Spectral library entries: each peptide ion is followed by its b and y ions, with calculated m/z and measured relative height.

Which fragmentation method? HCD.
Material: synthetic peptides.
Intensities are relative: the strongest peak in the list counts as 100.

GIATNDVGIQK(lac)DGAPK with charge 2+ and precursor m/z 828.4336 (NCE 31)
1485.754[1] "y14"
1414.717[2] "y13"
1313.670[14] "y12"
1284.643[1] "b12"
1199.627[13] "y11"
1084.600[17] "y10"
985.531[100] "y9"
928.510[6] "y8"
841.441[2] "b9"
815.426[26] "y7"
755.381[2] "b15 2+"
743.381[4] "y14 2+"
728.357[4] "b8"
687.367[11] "y6"
671.336[6] "b7"
585.312[3] "b11 2+"
572.267[10] "b6"
487.251[15] "y5"
464.759[1] "y8 2+"
372.224[22] "y4"
343.198[8] "b4"
315.203[2] "y3"
244.166[49] "y2"
242.150[22] "b3"
171.113[37] "b2"
147.113[14] "y1"

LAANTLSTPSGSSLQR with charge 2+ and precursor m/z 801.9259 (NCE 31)
1418.723[2] "y14"
1347.686[3] "y13"
1233.643[7] "y12"
1132.596[22] "y11"
1019.512[76] "y10"
1013.526[1] "b11"
932.480[34] "y9"
831.432[91] "y8"
745.384[3] "y15 2+"
647.347[4] "y6"
617.325[1] "y12 2+"
510.259[10] "y10 2+"
503.294[11] "y4"
471.256[16] "b5"
370.208[7] "b4"
303.178[6] "y2"
256.166[2] "b3"
185.128[25] "b2"
175.119[100] "y1"

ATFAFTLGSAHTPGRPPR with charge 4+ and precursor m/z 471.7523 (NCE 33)
782.921[12] "y15 2+"
780.448[3] "y7"
747.402[24] "y14 2+"
679.400[9] "y6"
673.868[55] "y13 2+"
623.344[62] "y12 2+"
566.802[100] "y11 2+"
538.291[16] "y10 2+"
498.604[3] "y14 3+"
494.775[8] "y9 2+"
459.257[8] "y8 2+"
449.581[3] "y13 3+"
415.899[10] "y12 3+"
391.198[2] "b4"
390.727[5] "y7 2+"
378.204[7] "y11 3+"
369.224[11] "y3"
340.204[5] "y6 2+"
320.160[12] "b3"
306.507[2] "y8 3+"
272.172[5] "y2"
175.119[8] "y1"
173.092[14] "b2"

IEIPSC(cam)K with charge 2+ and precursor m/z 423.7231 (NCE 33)
733.355[10] "y6"
604.312[23] "y5"
491.228[100] "y4"
394.175[24] "y3"
356.218[1] "b3"
307.143[32] "y2"
246.118[3] "y4 2+"
243.134[63] "b2"
147.113[12] "y1"

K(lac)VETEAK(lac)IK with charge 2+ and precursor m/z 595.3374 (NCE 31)
989.551[29] "y8"
890.483[100] "y7"
761.440[14] "y6"
730.362[5] "b6"
660.393[8] "y5"
531.350[14] "y4"
530.282[5] "b4"
465.743[1] "b7 2+"
460.313[15] "y3"
429.234[17] "b3"
330.166[5] "b5 2+"
300.192[39] "b2"
260.197[8] "y2"
147.113[20] "y1"